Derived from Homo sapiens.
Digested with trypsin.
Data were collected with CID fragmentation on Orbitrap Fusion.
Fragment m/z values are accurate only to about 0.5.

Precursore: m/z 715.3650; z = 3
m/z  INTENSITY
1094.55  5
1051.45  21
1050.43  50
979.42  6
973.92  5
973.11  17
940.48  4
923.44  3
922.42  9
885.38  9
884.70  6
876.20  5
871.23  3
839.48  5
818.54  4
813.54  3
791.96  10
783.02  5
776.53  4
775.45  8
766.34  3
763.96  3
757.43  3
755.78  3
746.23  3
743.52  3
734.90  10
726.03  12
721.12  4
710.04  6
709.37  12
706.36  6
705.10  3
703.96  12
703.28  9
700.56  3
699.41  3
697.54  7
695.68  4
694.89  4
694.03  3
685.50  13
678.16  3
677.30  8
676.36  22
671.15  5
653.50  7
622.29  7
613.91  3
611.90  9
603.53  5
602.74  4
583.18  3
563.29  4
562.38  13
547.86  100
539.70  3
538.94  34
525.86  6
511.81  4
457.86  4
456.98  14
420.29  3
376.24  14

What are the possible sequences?
DFHYIVFGAPGTYNWK(+229.16) (0.99)

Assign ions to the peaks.
547.86	y7++
1050.43	b9
676.36	y3 or b5
1051.45	b9 isotope
376.24	y1
562.38	y2
685.50	y10++
709.37	p-H2O+++
726.03	b13-H2O++ or y11-H2O++
734.90	y11++ or b13++
611.90	y9++
922.42	b7
885.38	b15++
775.45	b6
525.86	b9++
979.42	b8
839.48	y4
1094.55	y7
776.53	b6 isotope
940.48	y5

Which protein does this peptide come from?
Integrin alpha-6 (ITGA6, P23229), residues 199 to 214.